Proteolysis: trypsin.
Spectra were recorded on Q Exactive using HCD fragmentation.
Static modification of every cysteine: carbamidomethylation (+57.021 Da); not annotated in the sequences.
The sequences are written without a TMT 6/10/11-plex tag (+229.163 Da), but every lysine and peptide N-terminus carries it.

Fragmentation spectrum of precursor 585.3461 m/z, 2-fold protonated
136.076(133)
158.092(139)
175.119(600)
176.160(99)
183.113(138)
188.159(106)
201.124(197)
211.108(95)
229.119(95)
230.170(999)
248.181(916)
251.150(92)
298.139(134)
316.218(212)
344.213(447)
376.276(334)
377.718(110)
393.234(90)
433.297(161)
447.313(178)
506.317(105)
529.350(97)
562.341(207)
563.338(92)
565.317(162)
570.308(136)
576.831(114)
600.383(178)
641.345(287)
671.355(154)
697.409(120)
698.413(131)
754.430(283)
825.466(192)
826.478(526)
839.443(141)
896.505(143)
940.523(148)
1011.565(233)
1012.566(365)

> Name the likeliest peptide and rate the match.
NPEALAAVR (0.99)

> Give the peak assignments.
175.119 y1; 529.350 y5; 600.383 y6; 826.478 y8; 344.213 b1; 570.308 b3; 641.345 b4; 754.430 b5; 825.466 b6; 896.505 b7; 158.092 y1-NH3; 316.218 a1; 576.831 prec-NH3^2; 298.139 int(PEA); 230.170 cleaved tag

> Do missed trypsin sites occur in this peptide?
None.